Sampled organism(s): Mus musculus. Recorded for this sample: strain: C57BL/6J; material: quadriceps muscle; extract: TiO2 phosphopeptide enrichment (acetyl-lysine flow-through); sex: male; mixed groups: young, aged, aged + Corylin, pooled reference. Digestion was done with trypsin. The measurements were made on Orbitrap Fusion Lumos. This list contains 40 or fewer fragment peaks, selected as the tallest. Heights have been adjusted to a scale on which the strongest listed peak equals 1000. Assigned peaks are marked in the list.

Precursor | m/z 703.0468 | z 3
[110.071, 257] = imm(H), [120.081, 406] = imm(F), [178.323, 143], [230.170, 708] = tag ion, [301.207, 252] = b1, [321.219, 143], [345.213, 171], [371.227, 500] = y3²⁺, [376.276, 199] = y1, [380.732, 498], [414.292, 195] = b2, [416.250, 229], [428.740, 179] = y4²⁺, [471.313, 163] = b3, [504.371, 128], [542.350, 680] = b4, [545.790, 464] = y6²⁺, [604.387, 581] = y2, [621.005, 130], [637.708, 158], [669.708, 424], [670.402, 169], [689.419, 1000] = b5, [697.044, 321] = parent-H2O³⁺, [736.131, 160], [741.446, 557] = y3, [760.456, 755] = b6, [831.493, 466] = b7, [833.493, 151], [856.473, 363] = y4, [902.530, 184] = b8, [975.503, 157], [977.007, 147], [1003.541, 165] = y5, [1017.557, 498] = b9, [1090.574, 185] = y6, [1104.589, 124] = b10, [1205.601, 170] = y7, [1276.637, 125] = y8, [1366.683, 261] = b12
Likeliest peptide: [TMT6plex]-AIGAFAAADSFDHK[Succinyl]K[TMT6plex]
Confidence in the match: very likely, 90%
Also possible: none in contention
Mods: a TMT 6/10/11-plex tag on the N-terminus, succinylation on K14 and a TMT 6/10/11-plex tag on K15
Chemical formula: C90[13C]8H149N21[15N]2O28
Monoisotopic mass: 2106.1151 Da
Intensity explained: 78%
Bonds covered: 14 of 14
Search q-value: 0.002
Protein's organism: Mus musculus
Residues whose order the peaks leave open: none